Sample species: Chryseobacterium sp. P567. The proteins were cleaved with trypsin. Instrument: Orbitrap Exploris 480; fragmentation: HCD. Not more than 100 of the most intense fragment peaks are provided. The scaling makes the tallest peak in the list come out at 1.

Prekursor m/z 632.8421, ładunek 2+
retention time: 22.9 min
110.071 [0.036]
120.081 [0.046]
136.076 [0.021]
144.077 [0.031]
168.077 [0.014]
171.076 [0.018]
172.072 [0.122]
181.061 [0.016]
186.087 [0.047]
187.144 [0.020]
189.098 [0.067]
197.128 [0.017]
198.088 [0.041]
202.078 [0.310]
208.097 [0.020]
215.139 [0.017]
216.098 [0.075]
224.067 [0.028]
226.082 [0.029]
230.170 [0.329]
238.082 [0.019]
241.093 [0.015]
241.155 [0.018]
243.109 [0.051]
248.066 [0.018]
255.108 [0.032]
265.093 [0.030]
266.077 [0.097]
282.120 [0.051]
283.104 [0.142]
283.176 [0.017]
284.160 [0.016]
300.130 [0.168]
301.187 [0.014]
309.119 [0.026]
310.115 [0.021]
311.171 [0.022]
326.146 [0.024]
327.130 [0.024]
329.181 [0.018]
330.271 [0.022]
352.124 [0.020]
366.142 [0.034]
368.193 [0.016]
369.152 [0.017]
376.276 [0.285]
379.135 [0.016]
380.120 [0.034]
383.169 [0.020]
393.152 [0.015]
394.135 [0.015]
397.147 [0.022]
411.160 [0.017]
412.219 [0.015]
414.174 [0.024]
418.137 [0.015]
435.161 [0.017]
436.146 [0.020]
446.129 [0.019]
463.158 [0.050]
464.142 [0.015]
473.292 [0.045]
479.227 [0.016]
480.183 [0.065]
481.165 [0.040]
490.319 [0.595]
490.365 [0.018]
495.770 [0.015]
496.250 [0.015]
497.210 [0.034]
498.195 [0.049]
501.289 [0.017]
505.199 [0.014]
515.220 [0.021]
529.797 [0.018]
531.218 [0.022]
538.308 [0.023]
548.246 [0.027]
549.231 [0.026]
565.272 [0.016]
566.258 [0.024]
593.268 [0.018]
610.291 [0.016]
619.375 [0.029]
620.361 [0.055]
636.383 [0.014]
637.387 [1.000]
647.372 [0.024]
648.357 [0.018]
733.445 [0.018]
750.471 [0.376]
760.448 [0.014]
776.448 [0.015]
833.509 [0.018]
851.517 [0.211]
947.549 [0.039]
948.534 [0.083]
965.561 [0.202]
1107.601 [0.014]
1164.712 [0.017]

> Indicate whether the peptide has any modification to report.
Yes, the peptide has a TMT 6/10/11-plex tag on K9.

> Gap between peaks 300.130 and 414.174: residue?
That is a gap of 114.044, so it matches asparagine (N) (residue mass 114.043).

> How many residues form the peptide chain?
Residues: 9.

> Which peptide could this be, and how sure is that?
{"NGQNTLFNK(tmt)": "90%"}

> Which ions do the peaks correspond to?
- y1, 376.276
- y2, 490.319
- y3, 637.387
- y4, 750.471
- y5, 851.517
- y6, 965.561
- b2, 172.072
- b3, 300.130
- b4, 414.174
- b5, 515.220
- y2-NH3, 473.292
- y3-H2O, 619.375
- y3-NH3, 620.361
- y4-NH3, 733.445
- y5-H2O, 833.509
- y6-H2O, 947.549
- y6-NH3, 948.534
- y7-H2O^2, 538.308
- b3-H2O, 282.120
- b3-NH3, 283.104
- b4-NH3, 397.147
- b5-H2O, 497.210
- b5-NH3, 498.195
- b6-H2O, 610.291
- a2, 144.077
- int(GQ), 186.087
- int(TL-CO), 187.144
- int(TL-H2O), 197.128
- int(NT-H2O), 198.088
- int(TL), 215.139
- int(NT), 216.098
- int(QN), 243.109
- int(NTL-H2O), 311.171
- int(NTL), 329.181
- immonium F, 120.081
- cleaved tag, 230.170

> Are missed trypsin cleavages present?
It has none.

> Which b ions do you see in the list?
b2, b3, b4 and b5.

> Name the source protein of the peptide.
Enoyl-CoA hydratase (EG352_13545, A0A3G5YZ07, Chryseobacterium indologenes), residues 85 to 93; number of other genes with the same peptide: 2.